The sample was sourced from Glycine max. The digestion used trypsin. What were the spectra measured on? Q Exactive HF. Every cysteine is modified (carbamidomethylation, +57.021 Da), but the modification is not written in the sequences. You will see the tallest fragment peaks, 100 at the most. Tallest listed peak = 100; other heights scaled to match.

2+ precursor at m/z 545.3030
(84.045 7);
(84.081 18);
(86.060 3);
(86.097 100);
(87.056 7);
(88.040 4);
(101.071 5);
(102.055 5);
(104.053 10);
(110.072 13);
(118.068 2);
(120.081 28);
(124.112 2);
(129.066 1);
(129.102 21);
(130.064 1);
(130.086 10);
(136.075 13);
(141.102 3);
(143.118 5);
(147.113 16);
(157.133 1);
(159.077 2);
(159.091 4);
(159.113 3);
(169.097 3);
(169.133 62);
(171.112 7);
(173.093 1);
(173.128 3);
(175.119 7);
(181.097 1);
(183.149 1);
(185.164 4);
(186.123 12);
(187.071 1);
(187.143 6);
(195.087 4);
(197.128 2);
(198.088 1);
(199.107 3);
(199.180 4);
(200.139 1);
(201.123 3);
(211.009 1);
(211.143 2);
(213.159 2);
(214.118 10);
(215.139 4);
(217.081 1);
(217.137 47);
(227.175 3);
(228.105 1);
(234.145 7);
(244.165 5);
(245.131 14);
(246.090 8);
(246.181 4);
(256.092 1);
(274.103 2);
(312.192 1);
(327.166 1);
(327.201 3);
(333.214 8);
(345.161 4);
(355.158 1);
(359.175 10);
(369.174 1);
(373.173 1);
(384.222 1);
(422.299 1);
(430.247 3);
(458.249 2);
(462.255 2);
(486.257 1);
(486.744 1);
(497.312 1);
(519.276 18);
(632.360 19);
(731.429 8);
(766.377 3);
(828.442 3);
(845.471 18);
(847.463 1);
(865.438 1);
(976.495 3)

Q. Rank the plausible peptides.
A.
  LMNVIGESVK (0.99)

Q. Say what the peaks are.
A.
imm E-H2O	84.045
imm K-NH3	84.081
imm L/I	86.097
imm N	87.056
imm E	102.055
imm M	104.053
y1-H2O	129.102
y1-NH3	130.086
internal IG-CO	143.118
y1	147.113
internal GE-CO	159.077
internal IG	171.112
internal VI-CO	185.164
internal NV-CO	186.123
internal GE	187.071
internal VI	213.159
internal NV	214.118
internal ES	217.081
a2	217.137
b2	245.131
internal MN	246.090
y2	246.181
internal GES-H2O	256.092
internal GES	274.103
internal NVI	327.201
y3	333.214
internal MNV	345.161
b3	359.175
internal GESV	373.173
internal NVIG	384.222
y4	462.255
y5	519.276
y6	632.360
y7	731.429
y8-NH3	828.442
y8	845.471

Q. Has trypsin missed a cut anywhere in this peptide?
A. There are none.

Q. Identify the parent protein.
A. arginase (LOC100789799, K7K3R6), residues 131 to 140 (shared; other genes: 1).

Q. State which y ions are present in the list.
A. y1, y2, y3, y4, y5, y6, y7 and y8.

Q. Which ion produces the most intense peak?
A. m/z 86.097 = imm L/I; the immonium ion of leucine or isoleucine.